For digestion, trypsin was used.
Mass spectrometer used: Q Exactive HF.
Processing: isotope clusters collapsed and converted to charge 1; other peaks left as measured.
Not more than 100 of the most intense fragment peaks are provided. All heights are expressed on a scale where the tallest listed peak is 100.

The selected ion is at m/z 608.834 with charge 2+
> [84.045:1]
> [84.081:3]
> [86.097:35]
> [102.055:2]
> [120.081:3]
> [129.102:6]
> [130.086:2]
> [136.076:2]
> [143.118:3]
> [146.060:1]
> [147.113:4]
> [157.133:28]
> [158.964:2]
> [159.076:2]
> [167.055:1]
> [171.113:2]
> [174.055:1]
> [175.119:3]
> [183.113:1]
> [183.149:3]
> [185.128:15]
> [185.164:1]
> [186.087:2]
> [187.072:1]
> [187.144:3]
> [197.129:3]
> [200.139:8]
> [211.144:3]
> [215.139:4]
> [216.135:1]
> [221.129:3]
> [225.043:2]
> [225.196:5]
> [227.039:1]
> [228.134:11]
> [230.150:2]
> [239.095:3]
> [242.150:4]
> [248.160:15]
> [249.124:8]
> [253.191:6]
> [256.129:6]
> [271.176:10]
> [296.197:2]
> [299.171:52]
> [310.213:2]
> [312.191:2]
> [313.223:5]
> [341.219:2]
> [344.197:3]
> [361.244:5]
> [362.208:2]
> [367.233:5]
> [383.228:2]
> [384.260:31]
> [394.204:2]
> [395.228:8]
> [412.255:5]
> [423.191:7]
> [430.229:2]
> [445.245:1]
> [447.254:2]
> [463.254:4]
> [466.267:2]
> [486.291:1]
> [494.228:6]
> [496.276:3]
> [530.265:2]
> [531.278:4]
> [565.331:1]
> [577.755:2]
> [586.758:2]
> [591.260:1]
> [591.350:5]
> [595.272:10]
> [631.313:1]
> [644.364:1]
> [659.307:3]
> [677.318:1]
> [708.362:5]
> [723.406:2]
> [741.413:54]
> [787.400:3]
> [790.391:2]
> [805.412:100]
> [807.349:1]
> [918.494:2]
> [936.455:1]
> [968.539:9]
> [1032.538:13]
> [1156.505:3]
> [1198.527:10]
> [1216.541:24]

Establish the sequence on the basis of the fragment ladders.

The precursor has m/z 608.834 and charge 2+, which gives a neutral mass of 1215.653 Da.

We read the y series from the C-terminus, starting from water plus a proton (19.018):
y1 147.113: +128.095 = K
y3 423.191: +276.078 = a gap (could be E + M(+15.99), in either order)
y4 494.228: +71.037 = A
y5 595.272: +101.044 = T
y6 708.362: +113.090 = L/I
y7 805.412: +97.050 = P
y8 918.494: +113.082 = L/I
y ion 1032.538: +114.044 = tentatively N, or G + G
Intact peptide (MH+) less the final y ion: 184.12 = a gap (could be A + L/I, in either order)

Stepping through the b ions from the N-terminus, beginning from a proton (1.007):
b2 185.128: +184.121 = a gap (could be A + L/I, in either order)
b3 242.150: +57.022 = G
b4 299.171: +57.021 = G
b5 412.255: +113.084 = L/I

Reading, N- to C-terminus: <gap 184.121>GGLPLTA<gap 276.078>K (unresolved stretches are given as masses). Read L as L or I.

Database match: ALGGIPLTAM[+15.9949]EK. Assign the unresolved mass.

184.121 = AL (calculated 184.121)
276.078 = M[+15.9949]E (calculated 276.078)
Total: 1215.653 Da calculated, 1215.653 Da from the precursor.

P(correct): 0.99
Labelled peaks:
147.11 → y1
423.19 → y3
494.23 → y4
595.27 → y5
708.36 → y6
805.41 → y7
918.49 → y8
1032.54 → y10
185.13 → b2
242.15 → b3
299.17 → b4
412.26 → b5
129.10 → y1-H2O
130.09 → y1-NH3
430.23 → y4-CH4SO
531.28 → y5-CH4SO
644.36 → y6-CH4SO
741.41 → y7-CH4SO
787.40 → y7-H2O
394.20 → y7-H2O++
968.54 → y10-CH4SO
157.13 → a2
271.18 → a4
384.26 → a5
143.12 → internal-LG-CO
171.11 → internal-LG
183.15 → internal-IP-CO
187.14 → internal-LT-CO
197.13 → internal-LT-H2O
211.14 → internal-IP
215.14 → internal-LT
228.13 → internal-LGG
312.19 → internal-PLT
341.22 → internal-LGGI
383.23 → internal-PLTA
530.27 → internal-PLTAM[+15.9949]
659.31 → internal-PLTAM[+15.9949]E
84.05 → immonium E-H2O
84.08 → immonium K-NH3
86.10 → immonium L/I
102.06 → immonium E